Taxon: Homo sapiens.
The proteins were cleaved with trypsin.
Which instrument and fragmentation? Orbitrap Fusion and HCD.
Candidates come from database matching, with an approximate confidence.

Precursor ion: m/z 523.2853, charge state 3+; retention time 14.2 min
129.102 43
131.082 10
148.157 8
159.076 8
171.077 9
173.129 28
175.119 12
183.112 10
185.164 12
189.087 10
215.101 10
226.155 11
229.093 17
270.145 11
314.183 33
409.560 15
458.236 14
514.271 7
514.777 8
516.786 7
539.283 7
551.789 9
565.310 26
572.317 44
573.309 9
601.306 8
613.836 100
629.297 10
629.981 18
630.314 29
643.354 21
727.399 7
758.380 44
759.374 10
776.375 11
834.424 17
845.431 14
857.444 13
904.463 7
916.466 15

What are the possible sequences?
1) GGGGLPPKKFGNPGER (prob. 0.99)

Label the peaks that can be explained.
[(175.12, "y1"), (229.09, "b4"), (458.24, "y4"), (516.79, "y9++"), (565.31, "y10++"), (613.84, "y11++"), (629.30, "y6"), (727.40, "y14++"), (776.38, "y7"), (904.46, "y8")]

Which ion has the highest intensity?
Peak m/z 613.836 -> y11++: the last 11 residues (PPKKFGNPGER), charge 2+.

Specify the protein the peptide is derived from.
Probable ATP-dependent RNA helicase DDX17 (DDX17, Q92841), residues 101 to 116.

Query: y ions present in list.
y1, y4, y6, y7, y8, y9, y10, y11 and y14.

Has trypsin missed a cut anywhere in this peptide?
After K8 and K9; 2 in total.